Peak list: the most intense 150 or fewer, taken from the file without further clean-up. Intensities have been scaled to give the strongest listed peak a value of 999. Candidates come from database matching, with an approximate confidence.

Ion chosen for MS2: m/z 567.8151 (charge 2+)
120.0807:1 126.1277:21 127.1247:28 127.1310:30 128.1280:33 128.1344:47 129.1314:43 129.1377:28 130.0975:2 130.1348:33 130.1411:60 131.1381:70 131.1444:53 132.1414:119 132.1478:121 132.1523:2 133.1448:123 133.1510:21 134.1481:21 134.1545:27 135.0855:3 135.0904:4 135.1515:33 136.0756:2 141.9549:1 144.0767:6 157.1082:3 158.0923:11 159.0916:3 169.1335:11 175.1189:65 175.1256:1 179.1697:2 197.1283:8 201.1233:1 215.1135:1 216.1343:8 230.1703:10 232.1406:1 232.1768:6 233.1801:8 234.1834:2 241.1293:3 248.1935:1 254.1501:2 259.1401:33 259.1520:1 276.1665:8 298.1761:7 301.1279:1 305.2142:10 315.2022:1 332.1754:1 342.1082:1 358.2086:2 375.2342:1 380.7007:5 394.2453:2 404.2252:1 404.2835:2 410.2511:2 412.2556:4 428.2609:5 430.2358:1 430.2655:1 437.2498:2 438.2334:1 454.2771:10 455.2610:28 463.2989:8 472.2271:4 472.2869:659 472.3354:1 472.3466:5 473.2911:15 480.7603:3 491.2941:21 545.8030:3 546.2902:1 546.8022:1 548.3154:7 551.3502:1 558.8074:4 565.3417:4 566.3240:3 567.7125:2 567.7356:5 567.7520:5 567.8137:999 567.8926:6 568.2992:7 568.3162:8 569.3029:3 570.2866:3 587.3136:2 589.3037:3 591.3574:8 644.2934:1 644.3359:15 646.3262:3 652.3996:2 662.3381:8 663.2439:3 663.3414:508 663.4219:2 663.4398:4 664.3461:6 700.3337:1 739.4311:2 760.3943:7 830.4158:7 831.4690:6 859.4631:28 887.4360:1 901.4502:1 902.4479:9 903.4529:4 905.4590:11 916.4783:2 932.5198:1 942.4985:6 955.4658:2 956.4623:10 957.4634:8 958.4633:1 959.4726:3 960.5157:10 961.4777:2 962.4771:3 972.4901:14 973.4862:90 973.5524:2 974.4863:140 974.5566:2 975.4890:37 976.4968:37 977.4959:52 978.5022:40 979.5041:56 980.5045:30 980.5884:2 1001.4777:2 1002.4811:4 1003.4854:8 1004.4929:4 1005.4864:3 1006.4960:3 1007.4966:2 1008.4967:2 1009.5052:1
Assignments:
ion	m/z
reporter	126.13
reporter	127.12
reporter	127.13
reporter	128.13
reporter	128.13
reporter	129.13
reporter	129.14
reporter	130.13
reporter	130.14
reporter	131.14
reporter	131.14
reporter	132.14
reporter	132.15
reporter	132.15
reporter	133.14
reporter	133.15
reporter	134.15
reporter	134.15
reporter	135.15
y1-H2O	157.11
y1-NH3	158.09
imm W	159.09
internal PV-CO	169.13
y1	175.12
internal PV	197.13
internal VT	201.12
y2-NH3	259.14
y2	276.17
internal PVT	298.18
tag ion	305.21
y3-NH3	358.21
y3	375.23
y4-H2O	454.28
y4-NH3	455.26
a1	463.30
y4	472.29
y4 isotope	473.29
b1	491.29
b2	548.32
parent-H2O 2+	558.81
parent 2+	567.81
parent 2+ isotope	568.32
y5-NH3	570.29
y5	587.31
y6	644.34
b3	663.34
b3 isotope	664.35
b4	760.39
a5	831.47
b5	859.46
a6	932.52
b6-H2O	942.50
b6	960.52
Putative peptide: [TMTpro]-WGDPVTR (confident)
Molecular formula: C45[13C]7H80N12[15N]2O14
Mass error: +0.2 ppm
Matched intensity: 81%
Bond coverage: 6 of 6
Observed mass: 1133.616 Da

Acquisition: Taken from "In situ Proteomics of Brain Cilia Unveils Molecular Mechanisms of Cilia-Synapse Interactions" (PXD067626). Organism: Mus musculus. Cleaved with trypsin. Acquired with HCD fragmentation.